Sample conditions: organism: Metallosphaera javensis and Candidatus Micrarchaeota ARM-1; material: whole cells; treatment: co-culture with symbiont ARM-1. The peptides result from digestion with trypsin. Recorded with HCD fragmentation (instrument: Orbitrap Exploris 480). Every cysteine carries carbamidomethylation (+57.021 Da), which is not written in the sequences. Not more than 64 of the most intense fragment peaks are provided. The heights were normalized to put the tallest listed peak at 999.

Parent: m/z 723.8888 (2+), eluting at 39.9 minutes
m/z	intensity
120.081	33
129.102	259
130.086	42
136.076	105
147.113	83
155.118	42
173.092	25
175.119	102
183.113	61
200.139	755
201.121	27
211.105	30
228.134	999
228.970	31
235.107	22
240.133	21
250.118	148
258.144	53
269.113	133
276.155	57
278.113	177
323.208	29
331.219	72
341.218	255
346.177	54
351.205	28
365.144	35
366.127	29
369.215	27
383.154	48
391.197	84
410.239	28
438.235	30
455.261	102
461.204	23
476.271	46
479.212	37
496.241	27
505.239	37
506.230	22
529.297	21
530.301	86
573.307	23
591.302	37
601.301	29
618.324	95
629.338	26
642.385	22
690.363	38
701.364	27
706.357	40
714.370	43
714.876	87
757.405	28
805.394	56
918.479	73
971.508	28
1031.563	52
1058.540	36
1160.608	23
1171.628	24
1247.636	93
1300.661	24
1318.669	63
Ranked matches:
- KASQ(+0.98)LLDVDSIEK, 99%
Modified residues: deamidation on Q4
Calculated monoisotopic mass: 1445.7613 Da
Mass error: +1.2 ppm
Share of listed intensity explained: 39%
Cleavages seen: 12 of 12
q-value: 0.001
Annotation:
| m/z | ion |
|---|---|
| 129.102 | y1-H2O |
| 130.086 | y1-NH3 |
| 147.113 | y1 |
| 183.113 | b2-NH3 |
| 200.139 | b2 |
| 258.144 | y2-H2O |
| 276.155 | y2 |
| 476.271 | y4 |
| 529.297 | b5 |
| 591.302 | y5 |
| 642.385 | b6 |
| 690.363 | y6 |
| 714.876 | precursor-H2O++ |
| 757.405 | b7 |
| 805.394 | y7 |
| 918.479 | y8 |
| 971.508 | b9 |
| 1031.563 | y9 |
| 1058.540 | b10 |
| 1160.608 | y10 |
| 1171.628 | b11 |
| 1247.636 | y11 |
| 1300.661 | b12 |
| 1318.669 | y12 |